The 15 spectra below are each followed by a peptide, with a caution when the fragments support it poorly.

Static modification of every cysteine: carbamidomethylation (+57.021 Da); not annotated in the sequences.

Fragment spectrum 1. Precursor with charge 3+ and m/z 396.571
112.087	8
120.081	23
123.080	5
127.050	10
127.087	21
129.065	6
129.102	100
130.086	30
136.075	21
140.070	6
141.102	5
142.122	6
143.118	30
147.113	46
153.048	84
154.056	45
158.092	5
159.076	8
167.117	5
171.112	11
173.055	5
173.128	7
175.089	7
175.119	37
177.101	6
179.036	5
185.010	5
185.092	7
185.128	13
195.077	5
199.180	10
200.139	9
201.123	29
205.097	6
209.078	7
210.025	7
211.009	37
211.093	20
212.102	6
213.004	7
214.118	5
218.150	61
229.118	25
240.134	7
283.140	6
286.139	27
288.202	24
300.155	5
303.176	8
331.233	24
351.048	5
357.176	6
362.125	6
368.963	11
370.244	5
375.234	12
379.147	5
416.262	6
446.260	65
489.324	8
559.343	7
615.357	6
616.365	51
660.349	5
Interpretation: LKQTTGIDLAK - 99%
Modifications: none
Chemical formula: C52H94N14O17
Backbone bonds with an ion: 7 of 10
Observed mass: 1186.691 Da
Peak assignments: 129.102 -> y1-H2O | 130.086 -> y1-NH3 | 147.113 -> y1 | 200.139 -> y2-H2O | 201.123 -> y2-NH3 | 218.150 -> y2 | 286.139 -> internal GID | 300.155 -> internal DLA | 331.233 -> y3 | 370.244 -> b3 | 446.260 -> y4 | 559.343 -> y5 | 616.365 -> y6

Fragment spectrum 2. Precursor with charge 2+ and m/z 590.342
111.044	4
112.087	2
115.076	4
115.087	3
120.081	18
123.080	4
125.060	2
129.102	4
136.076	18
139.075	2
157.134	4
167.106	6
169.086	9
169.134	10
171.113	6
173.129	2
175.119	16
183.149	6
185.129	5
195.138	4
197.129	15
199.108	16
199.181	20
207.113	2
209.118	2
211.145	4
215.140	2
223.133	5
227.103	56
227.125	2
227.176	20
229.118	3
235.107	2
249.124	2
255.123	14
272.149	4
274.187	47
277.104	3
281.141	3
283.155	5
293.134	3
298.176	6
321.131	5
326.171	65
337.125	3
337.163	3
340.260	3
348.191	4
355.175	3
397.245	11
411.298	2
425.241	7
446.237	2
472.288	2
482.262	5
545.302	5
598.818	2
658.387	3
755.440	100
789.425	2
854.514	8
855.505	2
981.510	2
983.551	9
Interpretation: VPEVPIVGDVR - 99%
Modifications: none
Chemical formula: C53H90N14O16
Backbone bonds with an ion: 8 of 10
Observed mass: 1178.669 Da
Peak assignments: 112.087 -> immonium R-NH3 | 169.134 -> a2 | 175.119 -> y1 | 183.149 -> internal PI-CO | 197.129 -> b2 | 199.108 -> internal PE-CO | 211.145 -> internal PI | 227.103 -> internal PE | 229.118 -> internal EV | 274.187 -> y2 | 298.176 -> a3 | 326.171 -> b3 | 397.245 -> a4 | 425.241 -> b4 | 446.237 -> y4 | 482.262 -> internal PIVGD | 545.302 -> y5 | 658.387 -> y6 | 755.440 -> y7 | 854.514 -> y8 | 983.551 -> y9

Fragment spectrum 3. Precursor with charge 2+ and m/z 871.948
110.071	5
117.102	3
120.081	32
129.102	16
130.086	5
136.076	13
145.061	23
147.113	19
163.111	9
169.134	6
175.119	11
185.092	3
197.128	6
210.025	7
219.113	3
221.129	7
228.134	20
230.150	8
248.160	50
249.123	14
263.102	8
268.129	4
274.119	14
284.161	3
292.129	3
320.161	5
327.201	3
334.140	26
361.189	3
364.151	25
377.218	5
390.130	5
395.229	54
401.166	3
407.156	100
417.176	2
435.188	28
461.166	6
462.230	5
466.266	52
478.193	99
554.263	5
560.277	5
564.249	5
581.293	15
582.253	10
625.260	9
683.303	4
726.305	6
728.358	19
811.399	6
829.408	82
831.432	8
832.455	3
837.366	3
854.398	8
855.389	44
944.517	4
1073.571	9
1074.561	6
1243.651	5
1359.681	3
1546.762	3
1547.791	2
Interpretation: VPSTDGLELGQALTADR - 90%
Modifications: none
Chemical formula: C73H123N21O28
Backbone bonds with an ion: 9 of 16
Observed mass: 1741.881 Da
Peak assignments: 169.134 -> a2 | 175.119 -> y1 | 197.128 -> b2 | 284.161 -> b3 | 361.189 -> y3 | 462.230 -> y4 | 831.432 -> y8 | 944.517 -> y9 | 1073.571 -> y10 | 1243.651 -> y12 | 1546.762 -> y15

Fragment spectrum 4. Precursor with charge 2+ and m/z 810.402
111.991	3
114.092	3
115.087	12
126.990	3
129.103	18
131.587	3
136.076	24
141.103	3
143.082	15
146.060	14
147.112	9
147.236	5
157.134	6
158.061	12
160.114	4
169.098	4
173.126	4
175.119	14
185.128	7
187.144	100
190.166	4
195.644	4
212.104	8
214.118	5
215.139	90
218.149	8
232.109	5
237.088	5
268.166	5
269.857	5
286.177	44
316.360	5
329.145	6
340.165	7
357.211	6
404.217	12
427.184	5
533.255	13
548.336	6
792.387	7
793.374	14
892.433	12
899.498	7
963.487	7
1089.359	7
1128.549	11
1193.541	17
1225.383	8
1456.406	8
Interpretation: TLAAADNAVM[+15.9949]LEDAAK - 99%
Modifications: oxidation on M10
Chemical formula: C67H114N18O26S
Backbone bonds with an ion: 10 of 15
Observed mass: 1618.789 Da
Peak assignments: 115.087 -> internal AA-CO | 129.103 -> y1-H2O | 143.082 -> internal AA | 147.112 -> y1 | 157.134 -> internal LA-CO | 185.128 -> internal LA | 187.144 -> a2 | 214.118 -> internal AAA | 215.139 -> b2 | 218.149 -> y2 | 268.166 -> b3-H2O | 286.177 -> b3 | 329.145 -> internal AAAD | 357.211 -> b4 | 404.217 -> y4 | 533.255 -> y5 | 793.374 -> y7 | 892.433 -> y8 | 963.487 -> y9 | 1128.549 -> y11-CH4SO

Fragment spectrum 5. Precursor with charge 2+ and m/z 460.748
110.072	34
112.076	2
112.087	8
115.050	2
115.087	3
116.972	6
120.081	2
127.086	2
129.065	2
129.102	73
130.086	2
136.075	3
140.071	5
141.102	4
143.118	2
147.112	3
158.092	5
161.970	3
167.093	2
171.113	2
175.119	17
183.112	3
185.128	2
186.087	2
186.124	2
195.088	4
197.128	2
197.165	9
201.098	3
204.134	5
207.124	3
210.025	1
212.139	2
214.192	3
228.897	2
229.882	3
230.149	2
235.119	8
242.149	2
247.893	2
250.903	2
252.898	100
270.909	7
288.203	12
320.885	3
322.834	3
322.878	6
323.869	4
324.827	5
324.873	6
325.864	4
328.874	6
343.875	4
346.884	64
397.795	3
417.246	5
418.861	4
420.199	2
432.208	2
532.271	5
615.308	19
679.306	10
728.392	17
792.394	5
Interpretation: KIM[+15.9949]DEIR - 90%
Modifications: oxidation on M3
Chemical formula: C38H69N11O13S
Backbone bonds with an ion: 6 of 6
Observed mass: 919.481 Da
Peak assignments: 112.087 -> immonium R-NH3 | 158.092 -> y1-NH3 | 175.119 -> y1 | 214.192 -> a2 | 288.203 -> y2 | 417.246 -> y3 | 532.271 -> y4 | 615.308 -> y5-CH4SO | 679.306 -> y5 | 728.392 -> y6-CH4SO | 792.394 -> y6

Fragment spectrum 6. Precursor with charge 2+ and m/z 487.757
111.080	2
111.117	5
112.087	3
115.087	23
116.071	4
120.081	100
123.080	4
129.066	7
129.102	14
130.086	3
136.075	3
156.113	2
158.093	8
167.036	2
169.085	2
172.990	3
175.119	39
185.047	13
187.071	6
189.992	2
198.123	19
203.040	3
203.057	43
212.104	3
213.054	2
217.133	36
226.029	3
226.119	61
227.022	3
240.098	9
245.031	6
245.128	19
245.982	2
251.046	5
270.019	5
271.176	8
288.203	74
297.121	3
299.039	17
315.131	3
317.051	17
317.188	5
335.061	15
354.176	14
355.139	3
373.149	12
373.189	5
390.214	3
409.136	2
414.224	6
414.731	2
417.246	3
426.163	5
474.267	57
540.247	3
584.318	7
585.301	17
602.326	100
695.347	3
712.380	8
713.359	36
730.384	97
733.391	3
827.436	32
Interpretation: FPQQGELR - 99%
Modifications: none
Chemical formula: C43H67N13O13
Backbone bonds with an ion: 7 of 7
Observed mass: 973.499 Da
Peak assignments: 112.087 -> immonium R-NH3 | 120.081 -> immonium F | 158.093 -> y1-NH3 | 175.119 -> y1 | 187.071 -> internal GE | 198.123 -> internal PQ-CO | 217.133 -> a2 | 226.119 -> internal PQ | 245.128 -> b2 | 271.176 -> y2-NH3 | 288.203 -> y2 | 297.121 -> internal QGE-H2O | 315.131 -> internal QGE | 354.176 -> internal PQQ | 373.189 -> b3 | 414.224 -> y7^2 | 417.246 -> y3 | 474.267 -> y4 | 584.318 -> y5-H2O | 585.301 -> y5-NH3 | 602.326 -> y5 | 712.380 -> y6-H2O | 713.359 -> y6-NH3 | 730.384 -> y6 | 827.436 -> y7

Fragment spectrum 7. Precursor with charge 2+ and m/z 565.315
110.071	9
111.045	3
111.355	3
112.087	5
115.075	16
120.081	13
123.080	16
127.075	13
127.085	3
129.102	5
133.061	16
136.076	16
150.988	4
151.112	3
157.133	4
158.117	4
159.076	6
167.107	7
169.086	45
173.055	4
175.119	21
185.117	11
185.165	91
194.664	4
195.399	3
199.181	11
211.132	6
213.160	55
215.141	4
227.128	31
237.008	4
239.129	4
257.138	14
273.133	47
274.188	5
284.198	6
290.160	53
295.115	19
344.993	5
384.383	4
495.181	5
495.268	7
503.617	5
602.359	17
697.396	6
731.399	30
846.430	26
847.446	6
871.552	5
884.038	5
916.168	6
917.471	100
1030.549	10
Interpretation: VLADESIQVR - 99%
Modifications: none
Chemical formula: C48H84N14O17
Backbone bonds with an ion: 7 of 9
Observed mass: 1128.615 Da
Peak assignments: 112.087 -> immonium R-NH3 | 175.119 -> y1 | 185.165 -> a2 | 213.160 -> b2 | 274.188 -> y2 | 284.198 -> b3 | 602.359 -> y5 | 731.399 -> y6 | 846.430 -> y7 | 917.471 -> y8 | 1030.549 -> y9

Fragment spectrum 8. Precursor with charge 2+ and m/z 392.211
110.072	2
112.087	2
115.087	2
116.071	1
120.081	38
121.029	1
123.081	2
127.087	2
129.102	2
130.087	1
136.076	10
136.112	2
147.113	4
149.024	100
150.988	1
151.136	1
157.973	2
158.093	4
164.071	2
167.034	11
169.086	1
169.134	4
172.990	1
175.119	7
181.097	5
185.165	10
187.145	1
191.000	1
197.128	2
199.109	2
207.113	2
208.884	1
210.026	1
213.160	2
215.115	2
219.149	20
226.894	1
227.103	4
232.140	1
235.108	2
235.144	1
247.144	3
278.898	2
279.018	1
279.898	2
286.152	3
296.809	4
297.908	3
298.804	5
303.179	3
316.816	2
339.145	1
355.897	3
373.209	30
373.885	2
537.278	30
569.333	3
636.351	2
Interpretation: FVYAAGR - 95%
Modifications: none
Chemical formula: C37H54N10O9
Backbone bonds with an ion: 5 of 6
Observed mass: 782.407 Da
Peak assignments: 112.087 -> immonium R-NH3 | 120.081 -> immonium F | 136.076 -> immonium Y | 158.093 -> y1-NH3 | 175.119 -> y1 | 215.115 -> y2-NH3 | 219.149 -> a2 | 232.140 -> y2 | 247.144 -> b2 | 286.152 -> y3-NH3 | 303.179 -> y3 | 537.278 -> y5 | 636.351 -> y6

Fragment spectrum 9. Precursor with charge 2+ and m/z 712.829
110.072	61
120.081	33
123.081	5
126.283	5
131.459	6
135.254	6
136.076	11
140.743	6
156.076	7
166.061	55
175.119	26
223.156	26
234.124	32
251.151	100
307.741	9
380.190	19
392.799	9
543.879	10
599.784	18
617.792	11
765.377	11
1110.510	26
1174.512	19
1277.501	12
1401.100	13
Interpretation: IHEESSVSSM[+15.9949]FR - 90%
Modifications: oxidation on M10
Chemical formula: C59H93N17O22S
Backbone bonds with an ion: 3 of 11
Observed mass: 1423.643 Da
Peak assignments: 110.072 -> immonium H | 120.081 -> immonium F | 175.119 -> y1 | 223.156 -> a2 | 251.151 -> b2 | 380.190 -> b3 | 1110.510 -> y10-CH4SO | 1174.512 -> y10

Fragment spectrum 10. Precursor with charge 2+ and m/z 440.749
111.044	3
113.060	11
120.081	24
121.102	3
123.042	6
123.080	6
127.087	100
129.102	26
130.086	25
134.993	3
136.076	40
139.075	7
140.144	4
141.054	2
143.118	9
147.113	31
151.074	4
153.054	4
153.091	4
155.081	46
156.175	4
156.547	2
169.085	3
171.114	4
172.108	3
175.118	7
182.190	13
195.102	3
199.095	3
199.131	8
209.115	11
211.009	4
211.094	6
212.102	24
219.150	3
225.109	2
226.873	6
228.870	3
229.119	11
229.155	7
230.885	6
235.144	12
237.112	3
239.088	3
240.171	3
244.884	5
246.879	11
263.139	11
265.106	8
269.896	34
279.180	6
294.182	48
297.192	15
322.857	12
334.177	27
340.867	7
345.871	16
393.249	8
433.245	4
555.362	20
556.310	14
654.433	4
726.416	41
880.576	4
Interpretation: GPGIYVFK - 99%
Modifications: none
Chemical formula: C44H65N9O10
Backbone bonds with an ion: 6 of 7
Observed mass: 879.483 Da
Peak assignments: 120.081 -> immonium F | 127.087 -> a2 | 129.102 -> y1-H2O | 130.086 -> y1-NH3 | 136.076 -> immonium Y | 143.118 -> internal GI-CO | 147.113 -> y1 | 155.081 -> b2 | 171.114 -> internal GI | 212.102 -> b3 | 235.144 -> internal YV-CO | 263.139 -> internal YV | 294.182 -> y2 | 334.177 -> internal GIY | 393.249 -> y3 | 433.245 -> internal GIYV | 556.310 -> y4 | 726.416 -> y6

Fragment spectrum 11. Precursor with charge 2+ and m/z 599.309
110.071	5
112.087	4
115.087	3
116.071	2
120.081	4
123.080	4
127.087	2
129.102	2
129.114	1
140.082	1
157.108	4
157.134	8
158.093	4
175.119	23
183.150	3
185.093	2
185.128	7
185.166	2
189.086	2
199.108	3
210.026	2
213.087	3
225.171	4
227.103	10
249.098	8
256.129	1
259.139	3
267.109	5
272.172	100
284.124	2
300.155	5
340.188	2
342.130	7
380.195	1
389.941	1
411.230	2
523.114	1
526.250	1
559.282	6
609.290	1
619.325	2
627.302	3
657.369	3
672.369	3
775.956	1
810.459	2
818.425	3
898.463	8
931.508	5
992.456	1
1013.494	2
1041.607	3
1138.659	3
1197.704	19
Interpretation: LADPEIATDPR - 99%
Modifications: none
Chemical formula: C51H84N14O19
Backbone bonds with an ion: 6 of 10
Observed mass: 1196.603 Da
Peak assignments: 112.087 -> immonium R-NH3 | 129.114 -> immonium R | 157.108 -> y1-H2O | 157.134 -> a2 | 158.093 -> y1-NH3 | 175.119 -> y1 | 185.093 -> internal DP-CO | 185.128 -> b2 | 199.108 -> internal PE-CO | 213.087 -> internal DP | 227.103 -> internal PE | 272.172 -> y2 | 284.124 -> internal ADP | 300.155 -> b3 | 340.188 -> internal PEI | 342.130 -> internal DPE | 526.250 -> b5 | 559.282 -> y5 | 627.302 -> internal PEIATD | 672.369 -> y6 | 898.463 -> y8 | 1013.494 -> y9

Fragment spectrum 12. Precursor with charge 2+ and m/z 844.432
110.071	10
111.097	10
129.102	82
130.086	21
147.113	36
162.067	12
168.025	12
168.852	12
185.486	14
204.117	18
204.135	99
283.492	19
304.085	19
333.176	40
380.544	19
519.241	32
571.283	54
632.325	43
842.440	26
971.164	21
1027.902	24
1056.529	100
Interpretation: LREGDTAVVDIGEEGK - 90%
Modifications: none
Chemical formula: C70H118N20O28
Backbone bonds with an ion: 7 of 15
Observed mass: 1686.849 Da
Peak assignments: 129.102 -> y1-H2O | 130.086 -> y1-NH3 | 147.113 -> y1 | 204.135 -> y2 | 333.176 -> y3 | 519.241 -> y5 | 571.283 -> b5 | 632.325 -> y6 | 842.440 -> b8 | 1056.529 -> b10

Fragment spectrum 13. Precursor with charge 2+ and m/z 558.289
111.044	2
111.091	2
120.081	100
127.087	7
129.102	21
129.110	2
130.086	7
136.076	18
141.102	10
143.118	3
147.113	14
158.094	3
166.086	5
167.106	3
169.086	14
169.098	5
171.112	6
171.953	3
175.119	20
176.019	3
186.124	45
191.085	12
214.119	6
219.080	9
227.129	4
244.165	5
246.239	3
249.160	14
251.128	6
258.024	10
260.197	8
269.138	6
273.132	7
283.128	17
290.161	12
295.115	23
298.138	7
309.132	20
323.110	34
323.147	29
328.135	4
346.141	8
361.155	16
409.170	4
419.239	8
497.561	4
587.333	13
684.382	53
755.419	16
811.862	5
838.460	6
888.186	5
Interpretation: NVM[+15.9949]APPAPFR - 99%
Modifications: oxidation on M3
Chemical formula: C50H78N14O13S
Backbone bonds with an ion: 6 of 9
Observed mass: 1114.563 Da
Peak assignments: 120.081 -> immonium F | 141.102 -> internal AP-CO | 158.094 -> y1-NH3 | 169.098 -> internal AP | 175.119 -> y1 | 186.124 -> a2 | 191.085 -> internal M[+15.9949]A-CO | 214.119 -> b2 | 219.080 -> internal M[+15.9949]A | 361.155 -> b3 | 419.239 -> y3 | 587.333 -> y5 | 684.382 -> y6 | 755.419 -> y7 | 838.460 -> y8-CH4SO

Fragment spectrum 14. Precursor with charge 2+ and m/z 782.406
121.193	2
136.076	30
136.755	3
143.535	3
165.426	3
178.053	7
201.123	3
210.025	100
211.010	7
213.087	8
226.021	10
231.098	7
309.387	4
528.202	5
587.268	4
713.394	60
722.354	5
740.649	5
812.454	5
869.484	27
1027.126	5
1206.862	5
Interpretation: ETYTSLGVPSGPTVR - 90%
Modifications: none
Chemical formula: C68H110N18O24
Backbone bonds with an ion: 4 of 14
Observed mass: 1562.797 Da
Peak assignments: 136.076 -> immonium Y | 201.123 -> internal SL | 213.087 -> b2-H2O | 231.098 -> b2 | 713.394 -> y7 | 812.454 -> y8 | 869.484 -> y9

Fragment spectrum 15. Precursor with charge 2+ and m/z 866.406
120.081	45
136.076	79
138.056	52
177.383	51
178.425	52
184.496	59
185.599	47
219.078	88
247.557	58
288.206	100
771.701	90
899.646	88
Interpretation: AM[+15.9949]GTTFNSGVM[+15.9949]VTDLR - 60%
Observed mass: 1730.797 Da
Peak assignments: 120.081 -> immonium F | 219.078 -> b2 | 288.206 -> y2

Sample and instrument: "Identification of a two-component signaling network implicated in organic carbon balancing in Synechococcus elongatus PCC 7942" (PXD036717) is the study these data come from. Derived from Synechococcus elongatus PCC 7942 = FACHB-805. The proteins were cleaved with trypsin. Data were collected on Q Exactive. Fragment peaks have been charge-reduced to 1+ wherever their charge could be determined.